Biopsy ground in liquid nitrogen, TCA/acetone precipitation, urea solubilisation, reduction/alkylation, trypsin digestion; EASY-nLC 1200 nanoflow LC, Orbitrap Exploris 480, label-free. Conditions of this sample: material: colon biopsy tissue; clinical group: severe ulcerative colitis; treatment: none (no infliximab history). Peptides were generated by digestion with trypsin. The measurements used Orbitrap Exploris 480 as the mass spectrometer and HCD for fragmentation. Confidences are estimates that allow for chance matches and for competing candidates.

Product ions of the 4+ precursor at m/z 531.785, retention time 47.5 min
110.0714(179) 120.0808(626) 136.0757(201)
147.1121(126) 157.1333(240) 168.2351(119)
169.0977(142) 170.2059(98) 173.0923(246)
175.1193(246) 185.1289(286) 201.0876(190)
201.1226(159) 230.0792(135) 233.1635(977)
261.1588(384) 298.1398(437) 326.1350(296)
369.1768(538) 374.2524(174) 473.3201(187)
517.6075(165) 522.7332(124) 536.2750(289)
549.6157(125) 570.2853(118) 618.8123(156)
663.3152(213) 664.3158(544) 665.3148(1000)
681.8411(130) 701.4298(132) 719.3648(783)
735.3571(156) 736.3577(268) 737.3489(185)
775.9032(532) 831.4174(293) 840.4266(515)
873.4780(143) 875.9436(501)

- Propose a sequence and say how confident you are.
  FIIAEIGQNHQGDLDVAKR 99%

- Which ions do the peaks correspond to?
  - 175.1193: y1
- 374.2524: y3
- 473.3201: y4
- 701.4298: y6
- 873.4780: y8
- 719.3648: y13²⁺
- 775.9032: y14²⁺
- 517.6075: y14³⁺
- 840.4266: y15²⁺
- 261.1588: b2
- 875.9436: b16²⁺
- 681.8411: y12-H2O²⁺
- 831.4174: y15-H2O²⁺
- 233.1635: a2
- 157.1333: internal IA-CO
- 173.0923: internal AE-CO
- 185.1289: internal IA
- 201.0876: internal AE
- 110.0714: imm H
- 120.0808: imm F

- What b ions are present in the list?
  b2 and b16.